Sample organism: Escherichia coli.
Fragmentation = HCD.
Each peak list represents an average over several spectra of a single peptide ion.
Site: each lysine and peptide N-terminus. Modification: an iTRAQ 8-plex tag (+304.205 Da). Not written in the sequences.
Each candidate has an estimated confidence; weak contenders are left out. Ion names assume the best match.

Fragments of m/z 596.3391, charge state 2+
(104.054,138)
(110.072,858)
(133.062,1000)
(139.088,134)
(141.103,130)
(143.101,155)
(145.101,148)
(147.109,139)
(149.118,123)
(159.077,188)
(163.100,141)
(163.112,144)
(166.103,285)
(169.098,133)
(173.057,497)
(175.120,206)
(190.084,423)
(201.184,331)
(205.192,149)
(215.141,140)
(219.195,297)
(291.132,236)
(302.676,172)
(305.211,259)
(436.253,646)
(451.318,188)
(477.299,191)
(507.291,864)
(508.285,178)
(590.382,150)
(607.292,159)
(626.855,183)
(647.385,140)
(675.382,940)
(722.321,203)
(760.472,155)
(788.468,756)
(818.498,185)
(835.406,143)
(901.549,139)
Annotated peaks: y1 (133.062), b4 (675.382), b2 (507.291), b5 (788.468), b1 (436.253), y2-17 (173.057), y2 (190.084), whole tag (305.211), y3 (291.132), internal TG (159.077), a5 (760.472), a4 (647.385), internal LT (215.141), b6 (901.549), imm M (104.054), internal AP (169.098), internal AP-28 (141.103)
Proposed peptides:
#1 MAPALLTGN - confident
Formula: C45[13C]7H90N13[15N]O15S | Share of listed intensity explained: 58% | Bond coverage: 7 of 8 | Protein: Lactaldehyde dehydrogenase (aldA, P25553) | Species: Escherichia coli | Residues the ladder does not order: P3-A4